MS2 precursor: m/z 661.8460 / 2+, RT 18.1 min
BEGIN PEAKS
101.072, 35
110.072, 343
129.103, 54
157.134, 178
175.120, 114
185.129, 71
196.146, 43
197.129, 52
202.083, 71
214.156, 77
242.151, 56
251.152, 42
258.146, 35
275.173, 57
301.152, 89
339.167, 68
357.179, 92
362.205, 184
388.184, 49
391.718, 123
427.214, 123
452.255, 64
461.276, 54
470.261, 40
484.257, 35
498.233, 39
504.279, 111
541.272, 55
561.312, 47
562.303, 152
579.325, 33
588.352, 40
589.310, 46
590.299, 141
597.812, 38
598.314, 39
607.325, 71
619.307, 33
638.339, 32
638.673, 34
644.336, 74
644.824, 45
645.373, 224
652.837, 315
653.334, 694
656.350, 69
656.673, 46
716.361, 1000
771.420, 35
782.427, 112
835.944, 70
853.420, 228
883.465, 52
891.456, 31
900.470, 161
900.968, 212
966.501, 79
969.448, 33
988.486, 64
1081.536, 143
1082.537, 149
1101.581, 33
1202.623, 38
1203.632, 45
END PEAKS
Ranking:
1) QLDLHPDELSR, near certain
PTMs: none
Elemental formula: C56H91N17O20
Mass error: +11.2 ppm
Explained intensity: 62%
Cleavages seen: 8 of 10
Protein match: Methionine biosynthesis MetW (DEACI_0197, A0A8S0WVG6)
Precursor neutral mass: 1321.677 Da
Identified fragments:
BEGIN PEAKS
101.072, 35 <a1>
110.072, 343 <immonium H>
129.103, 54 <n/a>
157.134, 178 <n/a>
175.120, 114 <y1>
185.129, 71 <n/a>
196.146, 43 <n/a>
197.129, 52 <n/a>
202.083, 71 <n/a>
214.156, 77 <a2>
242.151, 56 <b2>
251.152, 42 <int. LH>
258.146, 35 <n/a>
275.173, 57 <n/a>
301.152, 89 <y5-H2O++>
339.167, 68 <b3-H2O>
357.179, 92 <b3>
362.205, 184 <n/a>
388.184, 49 <n/a>
391.718, 123 <n/a>
427.214, 123 <y7++>
452.255, 64 <b4-H2O>
461.276, 54 <n/a>
470.261, 40 <b4>
484.257, 35 <n/a>
498.233, 39 <n/a>
504.279, 111 <y4>
541.272, 55 <y9++>
561.312, 47 <n/a>
562.303, 152 <n/a>
579.325, 33 <a5>
588.352, 40 <n/a>
589.310, 46 <b5-H2O>
590.299, 141 <b5-NH3>
597.812, 38 <y10++>
598.314, 39 <y10++ M+1>
607.325, 71 <b5>
619.307, 33 <y5>
638.339, 32 <n/a>
638.673, 34 <n/a>
644.336, 74 <n/a>
644.824, 45 <n/a>
645.373, 224 <n/a>
652.837, 315 <p-H2O++>
653.334, 694 <p-NH3++>
656.350, 69 <n/a>
656.673, 46 <n/a>
716.361, 1000 <y6>
771.420, 35 <n/a>
782.427, 112 <n/a>
835.944, 70 <n/a>
853.420, 228 <y7>
883.465, 52 <n/a>
891.456, 31 <n/a>
900.470, 161 <n/a>
900.968, 212 <n/a>
966.501, 79 <y8>
969.448, 33 <n/a>
988.486, 64 <n/a>
1081.536, 143 <y9>
1082.537, 149 <y9 M+1>
1101.581, 33 <n/a>
1202.623, 38 <n/a>
1203.632, 45 <n/a>
END PEAKS
Probable co-eluting peptide: ALEEGRFGQLTHGQATIR [z=3] - 185.129 (b2), 588.352 (y5), 645.373 (y6), 782.427 (y7), 988.486 (b9), 1101.581 (b10), 1202.623 (b11)

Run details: The sample was prepared from Acididesulfobacillus acetoxydans. Sample conditions: strain: DSM 29876; material: cells; medium: anoxic basal medium with glycerol and yeast extract; time: mid-exponential phase; treatment: nitrate as electron acceptor (20 mM nitrate). Peptides were generated by digestion with trypsin. Measured on Orbitrap Exploris 480 (HCD).